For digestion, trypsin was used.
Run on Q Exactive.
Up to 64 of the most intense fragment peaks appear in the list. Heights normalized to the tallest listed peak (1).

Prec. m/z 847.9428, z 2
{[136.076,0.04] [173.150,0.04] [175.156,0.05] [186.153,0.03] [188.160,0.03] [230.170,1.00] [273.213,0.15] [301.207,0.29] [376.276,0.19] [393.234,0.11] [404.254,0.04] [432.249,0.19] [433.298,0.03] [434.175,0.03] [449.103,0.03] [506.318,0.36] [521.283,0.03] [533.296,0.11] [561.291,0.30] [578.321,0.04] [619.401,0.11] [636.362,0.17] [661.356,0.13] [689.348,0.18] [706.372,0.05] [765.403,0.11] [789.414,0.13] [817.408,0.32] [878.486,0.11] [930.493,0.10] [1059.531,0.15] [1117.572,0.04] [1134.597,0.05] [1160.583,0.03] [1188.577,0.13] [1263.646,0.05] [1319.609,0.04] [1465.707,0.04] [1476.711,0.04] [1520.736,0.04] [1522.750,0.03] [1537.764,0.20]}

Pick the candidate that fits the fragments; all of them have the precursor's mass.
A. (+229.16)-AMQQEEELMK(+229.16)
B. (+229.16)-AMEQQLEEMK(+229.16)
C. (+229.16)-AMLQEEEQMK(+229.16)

B: (+229.16)-AMEQQLEEMK(+229.16). b and y ions matched: 8 for A, 15 for B and 6 for C.

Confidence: 99%
Fragment matches: 376.276 is y1, 636.362 is y3, 765.403 is y4, 878.486 is y5, 1134.597 is y7, 1263.646 is y8, 301.207 is b1, 432.249 is b2, 561.291 is b3, 689.348 is b4, 817.408 is b5, 930.493 is b6, 1059.531 is b7, 1188.577 is b8, 1319.609 is b9, 1117.572 is y7-NH3, 273.213 is a1, 404.254 is a2, 533.296 is a3, 661.356 is a4, 789.414 is a5, 1160.583 is a8, 230.170 is whole tag